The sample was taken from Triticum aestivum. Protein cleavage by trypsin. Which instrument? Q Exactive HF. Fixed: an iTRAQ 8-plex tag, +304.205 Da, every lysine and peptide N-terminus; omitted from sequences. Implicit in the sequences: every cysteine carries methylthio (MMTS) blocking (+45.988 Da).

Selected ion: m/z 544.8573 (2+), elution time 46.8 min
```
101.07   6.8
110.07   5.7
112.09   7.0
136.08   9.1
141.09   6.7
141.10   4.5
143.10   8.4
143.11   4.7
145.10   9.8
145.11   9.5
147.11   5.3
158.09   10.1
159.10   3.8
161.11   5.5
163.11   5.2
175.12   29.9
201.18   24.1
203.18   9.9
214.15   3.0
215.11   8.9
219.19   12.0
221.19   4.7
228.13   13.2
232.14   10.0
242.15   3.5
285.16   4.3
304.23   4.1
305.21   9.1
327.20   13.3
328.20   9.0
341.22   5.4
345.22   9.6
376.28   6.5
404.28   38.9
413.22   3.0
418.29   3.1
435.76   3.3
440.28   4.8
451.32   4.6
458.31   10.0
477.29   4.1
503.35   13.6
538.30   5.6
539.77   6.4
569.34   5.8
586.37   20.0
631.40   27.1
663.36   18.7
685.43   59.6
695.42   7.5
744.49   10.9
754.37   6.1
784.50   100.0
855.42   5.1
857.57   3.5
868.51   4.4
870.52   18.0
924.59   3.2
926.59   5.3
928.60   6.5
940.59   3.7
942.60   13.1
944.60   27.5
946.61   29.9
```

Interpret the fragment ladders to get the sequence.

Precursor m/z 544.8573, charge 2+, neutral mass 1087.700 Da.

With water plus a proton (19.018) as the starting point, the y ladder from the C-terminus reads:
y1 175.12: +156.10 = R
y2 232.14: +57.02 = G
y3 345.22: +113.08 = L/I
y4 458.31: +113.09 = L/I
y5 586.37: +128.06 = Q
y6 685.43: +99.06 = V
Spacing between the final y ion and MH+: 403.28 = V with the terminal +304.21

Starting from a proton (1.007), the b series reads from the N-terminus:
b1 404.28: +403.27 = V with the terminal +304.21
b2 503.35: +99.07 = V
b3 631.40: +128.05 = Q
b4 744.49: +113.09 = L/I
b5 857.57: +113.08 = L/I
Final b -> MH+ less water: 213.13 = a gap that could be G + R, or N + V

Matched to VVQILGR, 1087.702 Da calc. Telling L from I takes more than these masses.

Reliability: 0.99
Fragment annotation: {"101.07": "imm Q", "112.09": "imm R-NH3", "158.09": "y1-NH3", "175.12": "y1", "215.11": "y2-NH3", "232.14": "y2", "305.21": "intact tag", "328.20": "y3-NH3", "341.22": "VQI internal", "345.22": "y3", "376.28": "a1", "404.28": "b1", "458.31": "y4", "503.35": "b2", "569.34": "y5-NH3", "586.37": "y5", "631.40": "b3", "685.43": "y6", "744.49": "b4", "857.57": "b5"}